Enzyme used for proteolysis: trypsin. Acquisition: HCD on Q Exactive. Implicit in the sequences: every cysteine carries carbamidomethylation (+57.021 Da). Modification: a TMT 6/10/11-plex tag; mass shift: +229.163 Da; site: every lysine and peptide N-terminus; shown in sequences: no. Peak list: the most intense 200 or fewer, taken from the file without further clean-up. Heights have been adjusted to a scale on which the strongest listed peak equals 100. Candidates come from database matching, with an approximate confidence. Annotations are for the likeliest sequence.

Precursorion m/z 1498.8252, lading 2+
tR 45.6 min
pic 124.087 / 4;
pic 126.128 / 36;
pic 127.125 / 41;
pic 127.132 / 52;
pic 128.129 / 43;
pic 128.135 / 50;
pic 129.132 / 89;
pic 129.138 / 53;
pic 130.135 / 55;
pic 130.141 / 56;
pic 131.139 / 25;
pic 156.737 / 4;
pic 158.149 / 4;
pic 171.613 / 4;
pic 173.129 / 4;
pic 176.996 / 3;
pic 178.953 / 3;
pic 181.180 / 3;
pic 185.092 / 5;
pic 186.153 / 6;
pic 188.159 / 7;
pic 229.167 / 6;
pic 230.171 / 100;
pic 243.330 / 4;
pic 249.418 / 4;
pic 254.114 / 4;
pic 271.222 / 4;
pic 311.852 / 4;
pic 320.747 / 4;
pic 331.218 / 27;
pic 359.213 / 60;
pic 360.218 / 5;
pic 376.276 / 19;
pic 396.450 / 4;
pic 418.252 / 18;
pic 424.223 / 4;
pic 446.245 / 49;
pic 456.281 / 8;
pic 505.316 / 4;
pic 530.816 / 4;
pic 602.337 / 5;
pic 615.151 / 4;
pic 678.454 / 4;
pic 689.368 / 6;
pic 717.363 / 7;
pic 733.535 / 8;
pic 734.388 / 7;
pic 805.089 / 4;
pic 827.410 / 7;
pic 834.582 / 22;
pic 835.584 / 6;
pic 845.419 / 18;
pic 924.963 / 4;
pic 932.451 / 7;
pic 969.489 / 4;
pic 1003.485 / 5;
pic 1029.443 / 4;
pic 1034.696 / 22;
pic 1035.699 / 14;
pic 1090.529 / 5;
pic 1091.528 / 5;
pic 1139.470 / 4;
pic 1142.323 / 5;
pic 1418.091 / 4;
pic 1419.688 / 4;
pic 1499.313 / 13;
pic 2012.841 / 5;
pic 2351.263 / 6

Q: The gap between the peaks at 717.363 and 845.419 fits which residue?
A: The observed gap, 128.056, agrees with the residue mass of glutamine (Q), 128.059.

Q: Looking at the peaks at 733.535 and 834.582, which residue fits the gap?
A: The gap comes to 101.047. The residue that fits is threonine (T), residue mass 101.048.

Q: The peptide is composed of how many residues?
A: 22 residues long.

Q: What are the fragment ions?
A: 376.276 y1; 733.535 y2; 834.582 y3; 1034.696 y5; 359.213 b1; 446.245 b2; 717.363 b5; 845.419 b6; 932.451 b7; 1003.485 b8; 1090.529 b9; 1419.688 b12; 827.410 b6-H2O; 331.218 a1; 418.252 a2; 689.368 a5; 185.092 internal SP; 230.171 whole tag; 126.128 reporter ion; 127.125 reporter ion; 127.132 reporter ion; 128.129 reporter ion; 128.135 reporter ion; 129.132 reporter ion; 129.138 reporter ion; 130.135 reporter ion; 130.141 reporter ion; 131.139 reporter ion; 360.218 b1 13C; 835.584 y3 13C; 1035.699 y5 13C; 1091.528 b9 13C

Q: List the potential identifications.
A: ESPSSQSASSLEVLSEDTVTKK (0.99)

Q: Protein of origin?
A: Nascent polypeptide-associated complex subunit alpha, muscle-specific form (Naca, P70670), residues 518 to 539.